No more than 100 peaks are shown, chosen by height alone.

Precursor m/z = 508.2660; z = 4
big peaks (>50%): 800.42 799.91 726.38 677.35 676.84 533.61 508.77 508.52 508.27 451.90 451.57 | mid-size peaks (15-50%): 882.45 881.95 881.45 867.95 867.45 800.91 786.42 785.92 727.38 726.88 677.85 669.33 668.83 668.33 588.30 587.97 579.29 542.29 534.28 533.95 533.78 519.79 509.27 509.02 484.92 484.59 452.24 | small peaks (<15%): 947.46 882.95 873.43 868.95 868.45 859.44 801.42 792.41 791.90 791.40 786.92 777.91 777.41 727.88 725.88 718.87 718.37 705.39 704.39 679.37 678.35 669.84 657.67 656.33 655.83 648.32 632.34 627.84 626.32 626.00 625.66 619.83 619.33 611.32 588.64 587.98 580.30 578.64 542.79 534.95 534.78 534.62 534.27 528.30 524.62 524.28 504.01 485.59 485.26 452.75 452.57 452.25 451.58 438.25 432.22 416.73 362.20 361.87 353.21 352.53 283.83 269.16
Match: RRPPGREAYPGDVFYLH
Posterior probability: 0.99
Modifications: none
Matched intensity: 78%
Cleavages seen: 8 of 16
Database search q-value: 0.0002
Protein: ATP synthase F(1) complex subunit alpha, mitochondrial (Atp5f1a, Q03265)
Taxon: Mus musculus
Observed mass: 2029.035 Da
Explained peaks: 269.16 (y2); 283.83 (b7+++); 361.87 (b9+++); 362.20 (b9+++ isotope); 416.73 (b7-NH3++); 432.22 (y3); 451.57 (b12+++); 451.90 (b12+++ isotope); 452.24 (b12+++ 2nd isotope); 452.25 (b8-NH3++); 452.57 (b12+++ 3rd isotope); 452.75 (b8-NH3++ isotope); 484.59 (b13+++); 484.92 (b13+++ isotope); 485.26 (b13+++ 2nd isotope); 485.59 (b13+++ 3rd isotope); 504.01 (p-NH3++++); 508.27 (p++++); 508.52 (p++++ isotope); 508.77 (p++++ 2nd isotope); 509.02 (p++++ 3rd isotope); 533.61 (b14+++); 533.78 (b9-NH3++); 533.95 (b14+++ isotope); 534.28 (b14+++ 2nd isotope); 534.62 (b14+++ 3rd isotope); 542.29 (b9++); 542.79 (b9++ isotope); 579.29 (y4); 580.30 (y4 isotope); 587.97 (b15+++); 588.30 (b15+++ isotope); 588.64 (b15+++ 2nd isotope); 619.33 (b11++); 625.66 (b16+++); 626.00 (b16+++ isotope); 668.33 (b12-NH3++); 668.83 (b12-NH3++ isotope); 669.33 (b12-NH3++ 2nd isotope); 676.84 (b12++); 677.35 (p+++); 726.38 (b13++); 726.88 (b13++ isotope); 727.38 (b13++ 2nd isotope); 727.88 (b13++ 3rd isotope); 791.40 (b14-NH3++); 791.90 (b14-NH3++ isotope); 799.91 (b14++); 800.42 (b14++ isotope); 800.91 (b14++ 2nd isotope); 801.42 (b14++ 3rd isotope); 881.45 (b15++); 881.95 (b15++ isotope); 882.45 (b15++ 2nd isotope); 882.95 (b15++ 3rd isotope); 947.46 (y8)

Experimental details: This sample is of Mus musculus origin. The sample: material: liver; extract: endogenous peptide extract. These peptides were analyzed without prior protease digestion. Instrument = timsTOF HT.